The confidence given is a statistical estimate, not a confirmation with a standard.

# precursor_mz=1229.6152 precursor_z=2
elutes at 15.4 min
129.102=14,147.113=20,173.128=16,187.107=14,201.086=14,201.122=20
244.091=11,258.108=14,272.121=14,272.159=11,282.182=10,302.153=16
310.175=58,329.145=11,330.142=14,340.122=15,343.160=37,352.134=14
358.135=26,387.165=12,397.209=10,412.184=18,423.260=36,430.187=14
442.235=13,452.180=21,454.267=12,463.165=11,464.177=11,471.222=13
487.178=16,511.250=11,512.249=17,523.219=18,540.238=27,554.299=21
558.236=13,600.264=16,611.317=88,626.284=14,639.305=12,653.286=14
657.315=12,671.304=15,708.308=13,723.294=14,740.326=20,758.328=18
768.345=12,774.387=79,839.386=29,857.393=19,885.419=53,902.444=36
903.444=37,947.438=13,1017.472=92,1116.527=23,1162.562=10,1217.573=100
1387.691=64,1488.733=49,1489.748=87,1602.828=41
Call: VSLGGDGAEAITGLTVDQYGMLYK (near certain)
Molecular formula: C108H172N26O37S
Calculated monoisotopic mass: 2457.2097 Da
Precursor mass error: +2.5 ppm
Share of listed intensity explained: 72%
Bond coverage: 15 of 23
Precursor neutral mass: 2457.216 Da
Order not fixed by the main ion series: V1-S2, L3-A8, E9-A10, G13-L14
What each peak is:
129.102=14 "y1-H2O",147.113=20 "y1",173.128=16 "SL-CO internal",187.107=14 "b2",201.086=14 "AE internal",201.122=20 "SL internal"
244.091=11 "DQ internal",258.108=14 "GAE internal",272.121=14 "AEA internal",272.159=11 "ITG internal",282.182=10 "b3-H2O",302.153=16 "GML internal"
310.175=58 "y2",329.145=11 "GAEA internal",330.142=14 "unknown",340.122=15 "unknown",343.160=37 "VDQ internal",352.134=14 "YGM internal"
358.135=26 "unknown",387.165=12 "unknown",397.209=10 "unknown",412.184=18 "unknown",423.260=36 "y3",430.187=14 "unknown"
442.235=13 "unknown",452.180=21 "unknown",454.267=12 "unknown",463.165=11 "unknown",464.177=11 "DQYG internal",471.222=13 "unknown"
487.178=16 "unknown",511.250=11 "b6-H2O",512.249=17 "unknown",523.219=18 "unknown",540.238=27 "unknown",554.299=21 "y4"
558.236=13 "unknown",600.264=16 "unknown",611.317=88 "y5",626.284=14 "unknown",639.305=12 "b8-H2O",653.286=14 "unknown"
657.315=12 "b8",671.304=15 "unknown",708.308=13 "unknown",723.294=14 "unknown",740.326=20 "unknown",758.328=18 "unknown"
768.345=12 "b9-H2O",774.387=79 "y6",839.386=29 "b10-H2O",857.393=19 "b10",885.419=53 "y7-NH3",902.444=36 "y7"
903.444=37 "y7+i",947.438=13 "unknown",1017.472=92 "y8",1116.527=23 "y9",1162.562=10 "unknown",1217.573=100 "y10"
1387.691=64 "y12",1488.733=49 "y13",1489.748=87 "y13+i",1602.828=41 "unknown"

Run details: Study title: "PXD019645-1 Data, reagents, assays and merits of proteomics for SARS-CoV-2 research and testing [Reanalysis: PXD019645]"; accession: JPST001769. Digested with trypsin. The measurements were made on Orbitrap Fusion Lumos.